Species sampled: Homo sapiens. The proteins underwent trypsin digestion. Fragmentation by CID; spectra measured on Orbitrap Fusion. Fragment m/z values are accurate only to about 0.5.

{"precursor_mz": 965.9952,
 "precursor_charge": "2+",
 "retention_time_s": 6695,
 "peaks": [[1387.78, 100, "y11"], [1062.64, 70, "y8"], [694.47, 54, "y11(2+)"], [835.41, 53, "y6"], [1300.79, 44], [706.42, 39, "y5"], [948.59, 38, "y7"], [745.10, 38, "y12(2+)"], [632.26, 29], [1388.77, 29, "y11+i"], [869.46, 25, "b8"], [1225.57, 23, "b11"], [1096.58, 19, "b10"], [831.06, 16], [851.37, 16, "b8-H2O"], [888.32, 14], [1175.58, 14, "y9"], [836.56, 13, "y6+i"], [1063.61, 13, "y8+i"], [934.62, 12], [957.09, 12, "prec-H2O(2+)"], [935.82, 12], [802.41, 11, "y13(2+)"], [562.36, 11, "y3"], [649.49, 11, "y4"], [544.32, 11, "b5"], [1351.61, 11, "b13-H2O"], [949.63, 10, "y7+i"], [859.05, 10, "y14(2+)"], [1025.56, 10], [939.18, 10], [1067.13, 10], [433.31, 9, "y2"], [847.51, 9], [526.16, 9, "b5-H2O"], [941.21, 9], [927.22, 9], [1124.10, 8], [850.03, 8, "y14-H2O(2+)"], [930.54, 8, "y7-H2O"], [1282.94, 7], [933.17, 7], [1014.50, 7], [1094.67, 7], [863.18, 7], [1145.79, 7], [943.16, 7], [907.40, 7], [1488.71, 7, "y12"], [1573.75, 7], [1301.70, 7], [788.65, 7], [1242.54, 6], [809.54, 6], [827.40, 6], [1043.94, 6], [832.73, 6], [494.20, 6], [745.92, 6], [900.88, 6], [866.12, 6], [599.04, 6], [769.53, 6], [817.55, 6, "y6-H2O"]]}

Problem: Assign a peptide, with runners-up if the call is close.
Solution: VDIDTPDINIEGSEGK[TMT6plex] (99%)

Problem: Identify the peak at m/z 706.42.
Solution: That's y5 at m/z 706.42, in other words the last 5 residues (GSEGK), charge 1+.

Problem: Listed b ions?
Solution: b5, b8, b10 and b11.

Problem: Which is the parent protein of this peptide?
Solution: Neuroblast differentiation-associated protein AHNAK (AHNAK, Q09666), residues 3712 to 3727.

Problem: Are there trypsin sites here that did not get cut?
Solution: Missed cleavages: none.